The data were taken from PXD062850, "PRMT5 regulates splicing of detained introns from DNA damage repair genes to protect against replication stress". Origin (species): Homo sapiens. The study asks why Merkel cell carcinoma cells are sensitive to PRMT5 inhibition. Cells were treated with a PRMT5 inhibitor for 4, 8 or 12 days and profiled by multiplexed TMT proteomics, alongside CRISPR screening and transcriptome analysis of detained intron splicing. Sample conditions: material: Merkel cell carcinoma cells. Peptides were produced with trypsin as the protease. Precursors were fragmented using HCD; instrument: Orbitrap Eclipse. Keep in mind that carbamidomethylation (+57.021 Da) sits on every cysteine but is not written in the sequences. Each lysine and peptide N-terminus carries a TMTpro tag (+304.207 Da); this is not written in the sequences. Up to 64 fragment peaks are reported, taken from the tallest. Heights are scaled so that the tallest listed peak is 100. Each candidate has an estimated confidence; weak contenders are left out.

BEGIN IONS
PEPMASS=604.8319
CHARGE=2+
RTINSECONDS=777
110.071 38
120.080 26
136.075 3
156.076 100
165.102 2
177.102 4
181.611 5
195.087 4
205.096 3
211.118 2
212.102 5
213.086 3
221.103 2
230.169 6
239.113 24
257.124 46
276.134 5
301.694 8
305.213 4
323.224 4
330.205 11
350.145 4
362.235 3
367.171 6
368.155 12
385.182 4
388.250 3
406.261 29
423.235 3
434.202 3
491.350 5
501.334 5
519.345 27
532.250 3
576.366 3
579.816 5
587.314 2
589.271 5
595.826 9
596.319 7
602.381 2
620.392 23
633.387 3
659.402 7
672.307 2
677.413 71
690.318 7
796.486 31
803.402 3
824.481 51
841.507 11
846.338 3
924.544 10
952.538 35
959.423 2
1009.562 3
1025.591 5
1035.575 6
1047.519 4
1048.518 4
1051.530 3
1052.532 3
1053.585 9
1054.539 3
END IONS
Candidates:
#1 TITGFQTH, 99%
Elemental formula: C48[13C]7H86N12[15N]2O16
Calculated mass: 1207.6522 Da
Precursor error: -2.4 ppm
Intensity explained: 84%
Cleavages seen: 7 of 7
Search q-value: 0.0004
Protein match: 26S proteasome non-ATPase regulatory subunit 2 (PSMD2, Q13200)
Species: Homo sapiens
Measured neutral mass: 1207.649 Da
Fragment assignments: 156.076 y1 | 257.124 y2 | 385.182 y3 | 532.250 y4 | 589.271 y5 | 690.318 y6 | 803.402 y7 | 406.261 b1 | 519.345 b2 | 620.392 b3 | 677.413 b4 | 824.481 b5 | 952.538 b6 | 1053.585 b7 | 239.113 y2-H2O | 367.171 y3-H2O | 368.155 y3-NH3 | 672.307 y6-H2O | 501.334 b2-H2O | 602.381 b3-H2O | 659.402 b4-H2O | 1035.575 b7-H2O | 491.350 a2 | 796.486 a5 | 924.544 a6 | 1025.591 a7 | 595.826 p-H2O^2+ | 596.319 p-NH3^2+ | 177.102 internal GF-CO | 205.096 internal GF | 276.134 internal FQ | 434.202 internal TGFQ | 110.071 immonium H | 120.080 immonium F | 305.213 whole tag